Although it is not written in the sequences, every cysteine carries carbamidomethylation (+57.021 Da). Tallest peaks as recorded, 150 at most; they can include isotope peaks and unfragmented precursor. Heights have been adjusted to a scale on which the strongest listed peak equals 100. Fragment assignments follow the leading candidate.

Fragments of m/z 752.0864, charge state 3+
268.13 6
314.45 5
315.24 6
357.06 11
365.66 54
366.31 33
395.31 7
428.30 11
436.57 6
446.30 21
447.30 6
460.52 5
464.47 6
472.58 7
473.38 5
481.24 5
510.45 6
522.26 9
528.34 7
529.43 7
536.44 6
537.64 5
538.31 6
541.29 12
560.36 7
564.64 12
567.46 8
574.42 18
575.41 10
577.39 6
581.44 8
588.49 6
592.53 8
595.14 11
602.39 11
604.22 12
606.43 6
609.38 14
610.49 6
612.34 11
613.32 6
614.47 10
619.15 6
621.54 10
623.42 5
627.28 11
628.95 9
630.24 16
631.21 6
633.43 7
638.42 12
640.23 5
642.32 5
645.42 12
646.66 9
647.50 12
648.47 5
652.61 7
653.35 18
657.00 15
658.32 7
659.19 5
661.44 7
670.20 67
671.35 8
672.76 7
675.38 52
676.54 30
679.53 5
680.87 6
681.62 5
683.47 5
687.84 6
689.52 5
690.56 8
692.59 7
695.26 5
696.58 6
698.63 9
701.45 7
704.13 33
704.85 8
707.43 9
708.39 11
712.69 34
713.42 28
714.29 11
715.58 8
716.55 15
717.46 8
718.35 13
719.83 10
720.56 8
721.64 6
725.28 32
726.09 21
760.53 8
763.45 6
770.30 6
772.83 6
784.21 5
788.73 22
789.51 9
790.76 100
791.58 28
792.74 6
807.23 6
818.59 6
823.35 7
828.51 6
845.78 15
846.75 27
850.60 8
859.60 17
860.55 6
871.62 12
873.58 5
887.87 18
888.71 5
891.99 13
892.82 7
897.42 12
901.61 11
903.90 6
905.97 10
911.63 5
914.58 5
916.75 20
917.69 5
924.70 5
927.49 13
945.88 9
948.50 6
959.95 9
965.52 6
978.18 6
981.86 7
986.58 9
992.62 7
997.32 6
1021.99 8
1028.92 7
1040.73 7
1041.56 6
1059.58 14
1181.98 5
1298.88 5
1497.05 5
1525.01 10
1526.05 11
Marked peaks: y4 (446.30) | y5 +R (602.39) | y7 +DQ (845.78) | y11^2 (621.54) | y12^2 +P (670.20) | y14^2 +LQ (790.76) | b7 (675.38) | b8 +L (788.73) | b9 +Q (916.75) | b15 (1525.01) | y6-18 (712.69) | y13-18^2 (725.28) | y4 13C (447.30) | b7 13C (676.54) | b9 13C (917.69) | b15 13C (1526.05)
Top hit: KVAAGHE(-h2o)LQPLAIVDQRPSSR
Certainty: 50%
Could also be: none found
Neutral mass: 2253.237 Da

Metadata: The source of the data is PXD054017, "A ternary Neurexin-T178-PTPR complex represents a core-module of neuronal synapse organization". The study covers Mus musculus and Rattus norvegicus. Recorded for this sample: material: brain membrane fraction; treatment: affinity purification with anti-NRX1-3; method: Orbitrap Elite, CID top10. The digesting enzyme was trypsin. Fragment m/z values are accurate only to about 0.5.